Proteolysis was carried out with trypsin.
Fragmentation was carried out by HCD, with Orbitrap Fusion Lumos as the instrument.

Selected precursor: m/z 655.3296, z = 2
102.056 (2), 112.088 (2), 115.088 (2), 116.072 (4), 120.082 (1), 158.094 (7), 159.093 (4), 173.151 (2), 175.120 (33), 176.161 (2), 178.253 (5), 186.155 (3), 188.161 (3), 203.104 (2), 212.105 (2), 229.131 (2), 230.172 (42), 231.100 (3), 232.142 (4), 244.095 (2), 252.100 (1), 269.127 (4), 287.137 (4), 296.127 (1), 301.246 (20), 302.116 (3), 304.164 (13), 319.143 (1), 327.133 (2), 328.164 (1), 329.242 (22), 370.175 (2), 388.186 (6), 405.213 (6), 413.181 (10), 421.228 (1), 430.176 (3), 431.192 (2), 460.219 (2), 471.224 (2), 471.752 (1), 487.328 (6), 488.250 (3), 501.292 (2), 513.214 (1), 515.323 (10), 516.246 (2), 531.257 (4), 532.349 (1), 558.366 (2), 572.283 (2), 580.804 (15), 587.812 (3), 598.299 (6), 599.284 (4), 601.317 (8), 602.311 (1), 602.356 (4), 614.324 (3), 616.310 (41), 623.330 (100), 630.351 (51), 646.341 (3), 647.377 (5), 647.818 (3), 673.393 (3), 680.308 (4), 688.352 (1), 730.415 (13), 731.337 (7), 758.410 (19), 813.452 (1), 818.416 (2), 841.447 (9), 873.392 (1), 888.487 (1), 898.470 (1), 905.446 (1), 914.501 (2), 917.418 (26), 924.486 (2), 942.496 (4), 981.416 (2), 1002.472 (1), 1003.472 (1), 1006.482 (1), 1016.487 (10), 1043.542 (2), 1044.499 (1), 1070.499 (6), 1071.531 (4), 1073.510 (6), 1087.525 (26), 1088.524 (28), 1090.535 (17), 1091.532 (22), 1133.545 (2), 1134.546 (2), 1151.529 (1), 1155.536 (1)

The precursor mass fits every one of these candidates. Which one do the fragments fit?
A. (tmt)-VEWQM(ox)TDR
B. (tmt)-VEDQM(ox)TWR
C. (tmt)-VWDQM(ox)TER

Best fit: C
b and y ions matched to peaks: 3 for A, 3 for B and 10 for C.

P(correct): 99%
What each peak is:
| m/z | ion |
|---|---|
| 623.33 | parent-CH4SO++ |
| 630.35 | b3 |
| 230.17 | tag ion |
| 616.31 | y5-CH4SO |
| 175.12 | y1 |
| 917.42 | y7-CH4SO |
| 329.24 | b1 |
| 301.25 | a1 |
| 758.41 | b4 |
| 730.42 | a4 |
| 304.16 | y2 |
| 515.32 | b2 |
| 841.45 | b5-CH4SO |
| 158.09 | y1-NH3 |
| 731.34 | y6-CH4SO |
| 487.33 | a2 |
| 388.19 | y3-NH3 |
| 405.21 | y3 |
| 602.36 | a3 |
| 159.09 | immonium W |
| 287.14 | y2-NH3 |
| 942.50 | b6-CH4SO |
| 680.31 | y5 |
| 488.25 | y4-CH4SO |
| 430.18 | int. WDQ |
| 112.09 | immonium R-NH3 |
| 981.42 | y7 |
| 102.06 | immonium E |
| 905.45 | b5 |